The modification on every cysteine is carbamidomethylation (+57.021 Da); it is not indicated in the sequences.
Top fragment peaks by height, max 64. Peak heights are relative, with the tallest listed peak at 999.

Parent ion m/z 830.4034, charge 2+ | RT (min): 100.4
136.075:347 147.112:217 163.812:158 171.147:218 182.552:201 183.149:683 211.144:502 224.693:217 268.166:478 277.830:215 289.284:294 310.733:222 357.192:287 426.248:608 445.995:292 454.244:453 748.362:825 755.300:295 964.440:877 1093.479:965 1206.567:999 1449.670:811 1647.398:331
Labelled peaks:
748.362,y6
964.440,y8
1093.479,y9
1206.567,y10
1449.670,y12
211.144,b2
268.166,b3
454.244,b4
183.149,a2
426.248,a4
357.192,int. LGW
Shortlist:
1. PLGWLESEPEAFER	strong, 90%
Mods: none
Formula: C76H110N18O24
Calculated monoisotopic mass: 1658.7940 Da
Matched intensity: 71%
Bonds covered: 6 of 13
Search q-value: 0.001
Observed mass: 1658.792 Da
Stretches of unproven order: P1-L2, S7-E8, P9-R14

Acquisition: The sample: organism: bacterioplankton community (unclassified bacteria); material: seawater, 0.2-3 µm filter fraction (free-living bacteria); setting: coastal North Sea, 1 m depth, spring phytoplankton bloom; time: sampling day 7; time of day: 9 pm (late); fraction: gel slice 19. Digestion enzyme: trypsin. For these measurements the instrument was Q Exactive and fragmentation was done by HCD.